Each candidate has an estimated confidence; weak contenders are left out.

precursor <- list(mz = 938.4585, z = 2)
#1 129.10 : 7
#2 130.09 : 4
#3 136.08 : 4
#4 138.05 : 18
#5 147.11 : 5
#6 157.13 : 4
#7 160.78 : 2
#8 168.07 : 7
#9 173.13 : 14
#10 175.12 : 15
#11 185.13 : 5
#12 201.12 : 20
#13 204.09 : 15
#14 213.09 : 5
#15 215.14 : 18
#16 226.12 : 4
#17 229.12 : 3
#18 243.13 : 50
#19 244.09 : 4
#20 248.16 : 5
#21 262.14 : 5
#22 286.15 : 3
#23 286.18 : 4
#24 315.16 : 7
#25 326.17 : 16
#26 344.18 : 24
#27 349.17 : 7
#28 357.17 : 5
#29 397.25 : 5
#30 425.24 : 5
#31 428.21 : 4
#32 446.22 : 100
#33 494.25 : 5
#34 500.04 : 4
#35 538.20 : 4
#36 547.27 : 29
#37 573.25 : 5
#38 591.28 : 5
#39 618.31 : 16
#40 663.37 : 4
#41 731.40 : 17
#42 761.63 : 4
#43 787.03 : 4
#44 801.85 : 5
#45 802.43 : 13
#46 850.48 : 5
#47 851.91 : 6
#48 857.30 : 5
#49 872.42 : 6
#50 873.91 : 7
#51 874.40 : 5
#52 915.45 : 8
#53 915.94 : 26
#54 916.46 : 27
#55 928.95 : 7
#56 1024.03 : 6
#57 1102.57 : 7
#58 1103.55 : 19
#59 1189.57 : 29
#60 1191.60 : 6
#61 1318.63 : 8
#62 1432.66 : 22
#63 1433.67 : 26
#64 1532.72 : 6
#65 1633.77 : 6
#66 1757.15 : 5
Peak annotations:
129.10: y1-H2O
130.09: y1-NH3
147.11: y1
157.13: internal AL-CO
173.13: internal TV-CO
185.13: internal AL
201.12: internal TV
215.14: a2
243.13: b2
262.14: y2
326.17: b3-H2O
344.18: b3
349.17: y3
357.17: internal ATPS
425.24: b4-H2O
428.21: y4-H2O
446.22: y4
547.27: y5
618.31: y6
731.40: y7
802.43: y8
916.46: y9
1102.57: y10
1189.57: y11
1318.63: y12
1433.67: y13
1532.72: y14
1633.77: y15
Candidates:
- IETVN[Deamidated]ESWNALATPSDK, probability 85%
- IETVNESWNALATPSDK isolated at M+1, probability 5%
Deamidation and a 13C precursor both add about 1 Da.
Modified residues: deamidation on N5 | Molecular formula: C81H126N20O31 | Calculated monoisotopic mass: 1874.8898 Da | Error: +6.7 ppm | Share of listed intensity explained: 64% | Cleavages seen: 15 of 16 | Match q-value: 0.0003 | From protein: Cytoplasmic aconitate hydratase (ACO1, P21399) | Position in protein: 616-632 | Residues the ladder does not order: I1-E2

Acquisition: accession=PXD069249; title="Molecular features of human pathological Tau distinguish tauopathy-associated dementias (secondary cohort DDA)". The sample under study is from Homo sapiens. The sample: material: brain tissue, Brodmann area 39; extract: sarkosyl-insoluble fraction; clinical group: Pick's disease. The protease here was trypsin. The mass spectrometer used was Q Exactive HF, with HCD as the fragmentation method.